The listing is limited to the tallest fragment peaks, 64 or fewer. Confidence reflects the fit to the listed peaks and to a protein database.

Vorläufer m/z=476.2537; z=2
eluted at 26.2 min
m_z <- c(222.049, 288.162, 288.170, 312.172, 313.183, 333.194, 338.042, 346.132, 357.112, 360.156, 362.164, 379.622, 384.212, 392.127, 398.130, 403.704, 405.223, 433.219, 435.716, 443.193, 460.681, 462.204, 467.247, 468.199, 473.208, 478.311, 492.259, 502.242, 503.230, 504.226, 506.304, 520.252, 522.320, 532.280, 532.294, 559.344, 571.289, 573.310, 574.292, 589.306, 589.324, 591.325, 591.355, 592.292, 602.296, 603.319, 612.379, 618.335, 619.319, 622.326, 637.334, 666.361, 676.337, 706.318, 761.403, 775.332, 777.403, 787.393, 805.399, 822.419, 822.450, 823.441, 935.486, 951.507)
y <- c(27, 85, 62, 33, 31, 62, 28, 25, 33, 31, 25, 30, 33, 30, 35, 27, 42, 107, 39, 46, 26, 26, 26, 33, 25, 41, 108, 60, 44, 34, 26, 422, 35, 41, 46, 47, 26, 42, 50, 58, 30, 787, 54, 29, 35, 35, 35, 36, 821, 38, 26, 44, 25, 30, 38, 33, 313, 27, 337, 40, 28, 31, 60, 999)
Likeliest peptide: REFSVWK
Estimated confidence: highly likely
Mods: none | Monoisotopic mass: 950.4974 Da | Error: -4.8 ppm | Explained intensity: 71% | Cleavages seen: 5 of 6 | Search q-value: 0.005 | From protein: Esterase lipase family protein (CCNA_00037, A0A0H3C2K6) | Position in protein: 90-96 | Precursor neutral mass: 950.493 Da | Stretches of unproven order: R1-E2
Annotated peaks: 333.194 = y2, 405.223 = a3, 433.219 = b3, 467.247 = precursor-H2O^2, 492.259 = a4, 502.242 = b4-H2O, 503.230 = b4-NH3, 520.252 = b4, 591.325 = a5, 602.296 = b5-NH3, 619.319 = b5, 666.361 = y5, 777.403 = a6, 787.393 = b6-H2O, 805.399 = b6, 951.507 = precursor

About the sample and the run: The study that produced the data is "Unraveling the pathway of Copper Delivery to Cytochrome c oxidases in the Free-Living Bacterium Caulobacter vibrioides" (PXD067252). Sample organism: Caulobacter vibrioides NA1000. Experimental condition: strain: NA1000; material: whole cells. Proteins were subjected to digestion with trypsin. Instrument of acquisition: timsTOF Pro.